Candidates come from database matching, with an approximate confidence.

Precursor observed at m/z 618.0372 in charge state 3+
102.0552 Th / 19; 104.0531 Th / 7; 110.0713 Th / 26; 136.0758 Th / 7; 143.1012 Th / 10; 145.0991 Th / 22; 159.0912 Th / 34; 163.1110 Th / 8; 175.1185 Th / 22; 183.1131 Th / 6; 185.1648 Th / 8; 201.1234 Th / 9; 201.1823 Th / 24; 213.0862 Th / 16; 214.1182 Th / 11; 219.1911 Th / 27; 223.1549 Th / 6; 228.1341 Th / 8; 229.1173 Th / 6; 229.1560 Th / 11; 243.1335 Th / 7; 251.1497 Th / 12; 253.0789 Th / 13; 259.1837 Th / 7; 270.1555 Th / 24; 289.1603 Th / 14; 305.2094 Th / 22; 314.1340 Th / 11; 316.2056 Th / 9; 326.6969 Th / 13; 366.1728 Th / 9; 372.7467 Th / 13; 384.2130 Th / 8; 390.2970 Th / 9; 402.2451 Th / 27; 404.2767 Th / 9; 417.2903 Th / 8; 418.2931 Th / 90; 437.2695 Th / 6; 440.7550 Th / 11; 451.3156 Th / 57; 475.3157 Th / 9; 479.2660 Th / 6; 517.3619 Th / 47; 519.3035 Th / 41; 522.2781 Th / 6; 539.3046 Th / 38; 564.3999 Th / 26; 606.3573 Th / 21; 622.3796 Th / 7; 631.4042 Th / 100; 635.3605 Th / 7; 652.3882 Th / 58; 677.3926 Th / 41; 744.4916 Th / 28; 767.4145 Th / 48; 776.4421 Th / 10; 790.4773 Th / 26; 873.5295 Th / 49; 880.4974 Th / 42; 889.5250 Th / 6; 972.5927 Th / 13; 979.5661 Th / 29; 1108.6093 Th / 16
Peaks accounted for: 102.0552 [immonium E]; 110.0713 [immonium H]; 175.1185 [y1+]; 201.1234 [internal EV-CO]; 214.1182 [internal VN]; 223.1549 [internal LH-CO]; 228.1341 [internal NL]; 229.1173 [internal EV]; 243.1335 [internal LE]; 251.1497 [internal LH]; 270.1555 [y4++]; 289.1603 [y2+]; 305.2094 [tag ion]; 326.6969 [y5++]; 384.2130 [y6++]; 390.2970 [a1+]; 402.2451 [y3+]; 418.2931 [b1+]; 440.7550 [y7++]; 517.3619 [b2+]; 522.2781 [y4-NH3+]; 539.3046 [y4+]; 631.4042 [b3+]; 635.3605 [y5-NH3+]; 652.3882 [y5+]; 744.4916 [b4+]; 767.4145 [y6+]; 873.5295 [b5+]; 880.4974 [y7+]; 972.5927 [b6+]; 979.5661 [y8+]; 1108.6093 [y9+]
Best hit: (+304.21)-LVNLEVLDLHLNR (confident, 99%)
PTMs: an iTRAQ 8-plex tag on the N-terminus; Molecular formula: C76[13C]7H142N23[15N]O23; Error: +0.7 ppm; Intensity explained: 62%; Cleavages seen: 12 of 12; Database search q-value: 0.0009; From protein: Variable lymphocyte receptor C (C7M84_002343, A0A423TR60); Position in protein: 497-509; Taxon: Penaeus vannamei; Observed mass: 1851.090 Da; Residues whose order the peaks leave open: none

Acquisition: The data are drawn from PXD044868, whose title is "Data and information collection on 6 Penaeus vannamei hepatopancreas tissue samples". This one is from Penaeus vannamei. Experimental condition: material: hepatopancreas; treatment: white spot syndrome virus infection; time: 12 h post infection. Digested with trypsin. The instrument was Q Exactive HF.